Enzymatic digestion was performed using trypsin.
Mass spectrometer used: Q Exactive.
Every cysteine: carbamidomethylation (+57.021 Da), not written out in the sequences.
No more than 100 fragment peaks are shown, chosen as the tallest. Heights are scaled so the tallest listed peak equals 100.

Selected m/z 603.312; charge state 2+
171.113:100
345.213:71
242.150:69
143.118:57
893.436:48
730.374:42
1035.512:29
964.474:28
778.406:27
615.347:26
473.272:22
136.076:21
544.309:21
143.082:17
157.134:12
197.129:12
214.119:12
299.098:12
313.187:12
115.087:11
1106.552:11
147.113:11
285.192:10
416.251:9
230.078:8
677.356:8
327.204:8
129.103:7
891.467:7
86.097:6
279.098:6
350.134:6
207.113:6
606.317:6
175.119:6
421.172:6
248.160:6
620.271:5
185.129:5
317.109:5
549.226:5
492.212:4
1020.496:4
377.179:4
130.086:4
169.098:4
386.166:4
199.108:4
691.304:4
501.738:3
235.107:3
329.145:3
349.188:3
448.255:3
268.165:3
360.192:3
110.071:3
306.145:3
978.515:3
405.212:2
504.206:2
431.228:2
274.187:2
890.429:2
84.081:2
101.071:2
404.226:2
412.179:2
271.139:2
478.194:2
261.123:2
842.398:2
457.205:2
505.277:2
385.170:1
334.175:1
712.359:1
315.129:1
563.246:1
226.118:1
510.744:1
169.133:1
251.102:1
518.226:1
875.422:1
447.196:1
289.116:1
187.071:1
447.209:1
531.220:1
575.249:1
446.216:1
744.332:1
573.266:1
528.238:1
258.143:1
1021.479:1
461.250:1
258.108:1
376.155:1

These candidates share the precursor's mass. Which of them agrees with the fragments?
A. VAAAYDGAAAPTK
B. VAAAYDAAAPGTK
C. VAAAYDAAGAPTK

Best fit: C
Matched b and y ions by option: 13 for A, 13 for B and 15 for C.

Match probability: 99%
Fragment assignments:
ion	m/z
b2	171.113
y3	345.213
b3	242.150
a2	143.118
y9	893.436
y8	730.374
y11	1035.512
y10	964.474
y7	615.347
y5	473.272
Imm-Y	136.076
y6	544.309
internal-AA	143.082
internal-AAA	214.119
b4	313.187
internal-AA-CO	115.087
y12	1106.552
y1	147.113
a4	285.192
y4	416.251
y3-H2O	327.204
y1-H2O	129.103
internal-YD	279.098
internal-AYD	350.134
internal-AY-CO	207.113
internal-AAYD	421.172
y2	248.160
y1-NH3	130.086
internal-AP	169.098
internal-PT	199.108
internal-AY	235.107
internal-AAY	306.145
Imm-K-NH3	84.081
internal-AAGA	271.139
y8-H2O	712.359
internal-DAAG	315.129
internal-GAP	226.118
internal-YD-CO	251.102
y9-H2O	875.422
internal-DA	187.071
b6-H2O	573.266
internal-DAA	258.108
Likely co-fragmented peptide: DNSITATTASAR/2 at m/z 604.30, with y1 175.119, b2 230.078, b3 317.109, y4 404.226, y5 505.277, y6 606.317, y7 677.356, y8 778.406